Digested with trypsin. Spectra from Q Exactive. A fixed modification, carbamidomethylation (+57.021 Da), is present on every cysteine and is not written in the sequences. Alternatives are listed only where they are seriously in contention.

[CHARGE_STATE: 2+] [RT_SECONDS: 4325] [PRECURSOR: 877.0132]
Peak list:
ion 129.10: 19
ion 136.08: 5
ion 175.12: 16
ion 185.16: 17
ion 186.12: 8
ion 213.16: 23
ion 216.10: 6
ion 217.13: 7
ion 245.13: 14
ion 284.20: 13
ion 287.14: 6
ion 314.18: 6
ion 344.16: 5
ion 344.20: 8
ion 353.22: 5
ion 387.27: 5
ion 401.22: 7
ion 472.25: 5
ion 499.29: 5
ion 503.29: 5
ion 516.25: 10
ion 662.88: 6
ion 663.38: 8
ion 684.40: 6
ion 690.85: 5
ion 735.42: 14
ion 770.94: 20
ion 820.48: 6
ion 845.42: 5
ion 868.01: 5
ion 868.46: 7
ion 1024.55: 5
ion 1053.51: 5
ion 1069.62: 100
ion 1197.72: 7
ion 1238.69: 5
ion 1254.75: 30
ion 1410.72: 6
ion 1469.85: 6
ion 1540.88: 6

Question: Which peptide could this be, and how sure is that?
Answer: LVASQGKPTELLEVLR, probability 99%

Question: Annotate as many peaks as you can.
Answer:
175.12,y1
185.16,a2
186.12,int GK
213.16,b2
216.10,int SQ
284.20,b3
287.14,int ASQ
314.18,int QGK
344.16,int ASQG
353.22,b4-H2O
387.27,y3
401.22,int SQGK
499.29,b5
684.40,b7
735.42,y13^2
770.94,y14^2
820.48,y15^2
868.01,precursor-H2O^2
1069.62,y9
1197.72,y10
1254.75,y11
1469.85,y13
1540.88,y14

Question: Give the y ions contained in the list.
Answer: y1, y3, y9, y10, y11, y13, y14 and y15.